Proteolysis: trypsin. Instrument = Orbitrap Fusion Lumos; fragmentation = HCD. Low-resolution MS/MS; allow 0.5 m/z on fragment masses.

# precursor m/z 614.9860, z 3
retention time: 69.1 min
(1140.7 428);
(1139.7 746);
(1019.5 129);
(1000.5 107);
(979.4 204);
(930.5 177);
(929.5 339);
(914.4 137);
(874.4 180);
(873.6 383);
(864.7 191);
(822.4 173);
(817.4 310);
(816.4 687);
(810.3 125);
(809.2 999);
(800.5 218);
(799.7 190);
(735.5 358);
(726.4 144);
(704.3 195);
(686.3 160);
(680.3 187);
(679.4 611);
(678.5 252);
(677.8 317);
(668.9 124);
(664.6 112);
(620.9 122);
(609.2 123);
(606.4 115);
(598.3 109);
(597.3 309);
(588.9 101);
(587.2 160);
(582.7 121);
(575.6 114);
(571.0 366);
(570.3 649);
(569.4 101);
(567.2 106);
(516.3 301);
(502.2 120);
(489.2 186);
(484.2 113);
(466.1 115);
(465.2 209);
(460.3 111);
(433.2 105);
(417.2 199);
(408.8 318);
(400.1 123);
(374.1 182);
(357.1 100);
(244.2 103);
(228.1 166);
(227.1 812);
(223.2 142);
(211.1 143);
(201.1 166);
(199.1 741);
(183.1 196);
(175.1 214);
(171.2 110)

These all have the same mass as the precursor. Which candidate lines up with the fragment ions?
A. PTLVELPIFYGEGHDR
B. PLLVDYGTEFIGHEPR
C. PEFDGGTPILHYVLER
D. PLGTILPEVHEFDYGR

Answer: C, PEFDGGTPILHYVLER.

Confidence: near certain
Fragment annotation:
- 175.1: y1
- 417.2: y3
- 516.3: y4
- 679.4: y5
- 816.4: y6
- 408.8: y6 2+
- 929.5: y7
- 1139.7: y9
- 570.3: y9 2+
- 620.9: y10 2+
- 677.8: y12 2+
- 735.5: y13 2+
- 809.2: y14 2+
- 873.6: y15 2+
- 227.1: b2
- 374.1: b3
- 489.2: b4
- 704.3: b7
- 914.4: b9
- 664.6: b12 2+
- 668.9: y12-H2O 2+
- 686.3: b7-H2O
- 199.1: a2
- 582.7: b11 2+ or y15 3+
- 609.2: parent-H2O 3+
- 680.3: y5 M+1
- 817.4: y6 M+1
- 930.5: y7 M+1
- 1140.7: y9 M+1